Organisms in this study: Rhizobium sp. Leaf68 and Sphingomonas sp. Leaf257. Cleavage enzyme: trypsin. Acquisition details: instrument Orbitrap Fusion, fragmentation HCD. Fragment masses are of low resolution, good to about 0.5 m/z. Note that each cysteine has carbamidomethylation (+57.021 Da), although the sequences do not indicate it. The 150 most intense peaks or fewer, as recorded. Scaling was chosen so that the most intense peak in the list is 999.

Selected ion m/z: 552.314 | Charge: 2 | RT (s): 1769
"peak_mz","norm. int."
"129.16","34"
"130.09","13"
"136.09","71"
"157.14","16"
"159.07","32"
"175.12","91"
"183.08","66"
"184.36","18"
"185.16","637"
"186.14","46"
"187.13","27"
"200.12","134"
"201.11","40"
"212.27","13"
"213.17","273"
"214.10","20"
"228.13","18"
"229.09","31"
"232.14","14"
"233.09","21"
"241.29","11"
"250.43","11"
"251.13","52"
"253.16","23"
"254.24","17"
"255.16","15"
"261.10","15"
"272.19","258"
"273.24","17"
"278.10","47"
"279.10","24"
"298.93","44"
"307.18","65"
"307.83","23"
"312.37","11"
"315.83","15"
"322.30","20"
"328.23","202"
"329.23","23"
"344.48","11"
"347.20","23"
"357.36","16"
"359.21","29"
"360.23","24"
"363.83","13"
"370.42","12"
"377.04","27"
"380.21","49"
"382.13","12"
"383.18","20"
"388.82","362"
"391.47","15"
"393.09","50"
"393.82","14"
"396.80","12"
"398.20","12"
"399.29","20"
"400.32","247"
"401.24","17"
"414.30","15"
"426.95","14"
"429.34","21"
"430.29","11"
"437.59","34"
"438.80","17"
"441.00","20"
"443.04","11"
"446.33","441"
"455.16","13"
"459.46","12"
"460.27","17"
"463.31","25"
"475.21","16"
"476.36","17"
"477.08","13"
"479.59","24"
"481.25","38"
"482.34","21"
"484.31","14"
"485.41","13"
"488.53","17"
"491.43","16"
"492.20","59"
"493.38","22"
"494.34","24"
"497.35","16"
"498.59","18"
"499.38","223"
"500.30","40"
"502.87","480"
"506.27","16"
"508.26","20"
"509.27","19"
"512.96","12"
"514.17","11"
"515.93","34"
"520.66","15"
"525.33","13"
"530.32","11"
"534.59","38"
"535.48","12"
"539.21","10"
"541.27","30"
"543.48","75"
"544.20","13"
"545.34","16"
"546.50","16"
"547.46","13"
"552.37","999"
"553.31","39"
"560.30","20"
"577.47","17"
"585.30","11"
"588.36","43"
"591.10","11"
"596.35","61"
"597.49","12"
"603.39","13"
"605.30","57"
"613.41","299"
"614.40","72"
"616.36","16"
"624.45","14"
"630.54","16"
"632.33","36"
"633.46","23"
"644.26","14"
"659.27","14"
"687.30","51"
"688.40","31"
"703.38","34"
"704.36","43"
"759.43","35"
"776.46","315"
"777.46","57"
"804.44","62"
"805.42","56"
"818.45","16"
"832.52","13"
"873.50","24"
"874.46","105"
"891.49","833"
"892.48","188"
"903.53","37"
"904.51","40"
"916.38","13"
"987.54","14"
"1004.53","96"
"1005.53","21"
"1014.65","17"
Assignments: 175.12: y1, 272.19: y2, 400.32: y3, 499.38: y4, 613.41: y5, 776.46: y6, 388.82: y6++, 891.49: y7, 446.33: y7++, 1004.53: y8, 502.87: y8++, 213.17: b2, 328.23: b3, 605.30: b5, 704.36: b6, 596.35: y5-NH3, 759.43: y6-NH3, 873.50: y7-H2O, 874.46: y7-NH3, 588.36: b5-NH3, 185.16: a2, 463.31: a4, 543.48: p-H2O++, 136.09: immonium Y, 401.24: y3 iso1, 500.30: y4 iso1, 597.49: y5-NH3 iso1, 614.40: y5 iso1, 777.46: y6 iso1, 892.48: y7 iso1, 1005.53: y8 iso1
Hits: {"VLDYNVKPR": 0.99}
PTMs: none; Formula: C50H82N14O14; Cleavages seen: 8 of 8; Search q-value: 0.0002; Precursor neutral mass: 1102.613 Da